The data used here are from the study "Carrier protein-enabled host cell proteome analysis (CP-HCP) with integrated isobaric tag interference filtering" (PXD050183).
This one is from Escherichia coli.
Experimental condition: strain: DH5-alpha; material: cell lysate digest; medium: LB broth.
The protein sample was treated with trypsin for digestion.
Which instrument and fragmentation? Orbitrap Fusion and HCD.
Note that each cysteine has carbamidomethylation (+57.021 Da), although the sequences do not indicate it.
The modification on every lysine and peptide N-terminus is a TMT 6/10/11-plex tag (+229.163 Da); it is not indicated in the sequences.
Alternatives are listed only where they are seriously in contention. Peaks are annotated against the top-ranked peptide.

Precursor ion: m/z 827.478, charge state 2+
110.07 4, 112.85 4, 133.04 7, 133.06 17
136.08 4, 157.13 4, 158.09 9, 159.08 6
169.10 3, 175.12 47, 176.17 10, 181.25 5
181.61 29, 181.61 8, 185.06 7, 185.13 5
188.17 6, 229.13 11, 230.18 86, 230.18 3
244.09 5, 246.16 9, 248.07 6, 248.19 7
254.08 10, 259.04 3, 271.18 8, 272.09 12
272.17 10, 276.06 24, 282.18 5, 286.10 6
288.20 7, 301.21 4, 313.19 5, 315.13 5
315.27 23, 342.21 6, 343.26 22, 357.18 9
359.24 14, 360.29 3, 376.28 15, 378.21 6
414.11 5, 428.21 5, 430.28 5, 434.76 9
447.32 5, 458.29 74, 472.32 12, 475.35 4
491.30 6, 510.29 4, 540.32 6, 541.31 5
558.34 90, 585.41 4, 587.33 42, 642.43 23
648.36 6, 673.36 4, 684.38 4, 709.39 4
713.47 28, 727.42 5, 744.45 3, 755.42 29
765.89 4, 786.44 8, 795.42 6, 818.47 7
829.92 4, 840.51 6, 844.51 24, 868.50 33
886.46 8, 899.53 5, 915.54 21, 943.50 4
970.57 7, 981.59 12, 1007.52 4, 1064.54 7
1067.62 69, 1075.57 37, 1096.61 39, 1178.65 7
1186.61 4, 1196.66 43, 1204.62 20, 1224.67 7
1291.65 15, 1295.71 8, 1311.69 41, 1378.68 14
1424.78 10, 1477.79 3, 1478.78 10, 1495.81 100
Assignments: 157.13 internal-AI-CO, 158.09 y1-NH3, 169.10 internal-PA, 175.12 y1, 185.13 internal-AI, 229.13 y2-NH3, 244.09 internal-DQ, 246.16 y2, 282.18 internal-PAI, 313.19 internal-QAI, 315.13 internal-DQA, 315.27 a1, 342.21 y3-NH3, 343.26 b1, 357.18 internal-LDQ, 359.24 y3, 428.21 internal-LDQA, 430.28 y4, 458.29 b2, 510.29 internal-PAILD, 541.31 y5-NH3, 558.34 y5, 587.33 b3, 673.36 y6, 684.38 b4, 727.42 a5, 755.42 b5, 786.44 y7, 818.47 p-H2O^2, 840.51 a6, 868.50 b6, 899.53 y8, 970.57 y9, 981.59 b7, 1067.62 y10, 1096.61 b8, 1178.65 y11-H2O, 1196.66 y11, 1224.67 b9, 1295.71 b10, 1311.69 y12
Assignment: IDEPAILDQAIAR (near certain)
PTMs: only the fixed ones | Formula: C70[13C]4H125N18[15N]O23 | Backbone bonds with an ion: 12 of 12